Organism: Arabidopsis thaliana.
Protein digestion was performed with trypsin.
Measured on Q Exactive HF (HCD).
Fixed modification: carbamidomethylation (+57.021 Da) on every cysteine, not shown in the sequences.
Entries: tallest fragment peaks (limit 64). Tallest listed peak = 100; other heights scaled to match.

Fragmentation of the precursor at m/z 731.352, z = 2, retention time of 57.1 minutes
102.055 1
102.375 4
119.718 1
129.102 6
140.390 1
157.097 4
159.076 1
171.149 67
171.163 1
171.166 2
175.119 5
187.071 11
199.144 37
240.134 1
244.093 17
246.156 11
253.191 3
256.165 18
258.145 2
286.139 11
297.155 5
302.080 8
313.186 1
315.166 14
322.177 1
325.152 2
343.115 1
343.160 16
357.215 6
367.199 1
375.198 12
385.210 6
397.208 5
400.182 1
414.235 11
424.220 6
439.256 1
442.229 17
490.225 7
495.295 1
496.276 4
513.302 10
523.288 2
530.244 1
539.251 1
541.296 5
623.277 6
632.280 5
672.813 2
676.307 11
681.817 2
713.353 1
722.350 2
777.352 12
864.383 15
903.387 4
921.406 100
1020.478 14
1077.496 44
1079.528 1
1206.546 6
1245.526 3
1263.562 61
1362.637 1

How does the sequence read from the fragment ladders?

Given a precursor m/z of 731.352 and a charge of 2+, the neutral mass equals 1460.689 Da.

Start at 19.018 (water plus a proton) and follow the y series from the C-terminus:
y1 175.119: +156.101 = R
y2 246.156: +71.037 = A
y3 375.198: +129.042 = E
y4 490.225: +115.027 = D
y5 676.307: +186.082 = W
y6 777.352: +101.045 = T
y7 864.383: +87.031 = S
y8 921.406: +57.023 = G
y9 1020.478: +99.072 = V
y10 1077.496: +57.018 = G
y11 1206.546: +129.050 = E
y12 1263.562: +57.016 = G
y13 1362.637: +99.075 = V
Gap from the last y ion to MH+: 99.06 = V

In the b series, reading runs from the N-terminus and begins at a proton (1.007):
b2 199.144: +198.137 = possibly V + V
b3 256.165: +57.021 = G
b4 385.210: +129.045 = E
b5 442.229: +57.019 = G
b6 541.296: +99.067 = V

Result: VVGEGVGSTWDEAR, 1460.690 Da (calculated).

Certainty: 0.99
Fragment annotation: 175.119 y1, 246.156 y2, 375.198 y3, 490.225 y4, 676.307 y5, 777.352 y6, 864.383 y7, 921.406 y8, 1020.478 y9, 1077.496 y10, 539.251 y10++, 1206.546 y11, 1263.562 y12, 632.280 y12++, 1362.637 y13, 681.817 y13++, 199.144 b2, 256.165 b3, 385.210 b4, 442.229 b5, 541.296 b6, 903.387 y8-H2O, 530.244 y10-H2O++, 623.277 y12-H2O++, 672.813 y13-H2O++, 367.199 b4-H2O, 424.220 b5-H2O, 523.288 b6-H2O, 171.149 a2, 357.215 a4, 414.235 a5, 513.302 a6, 722.350 p-H2O++, 129.102 int(VG-CO), 157.097 int(VG), 159.076 int(GE-CO), 187.071 int(GE), 244.093 int(GEG), 286.139 int(VGE), 343.160 int(VGEG), 102.055 imm(E)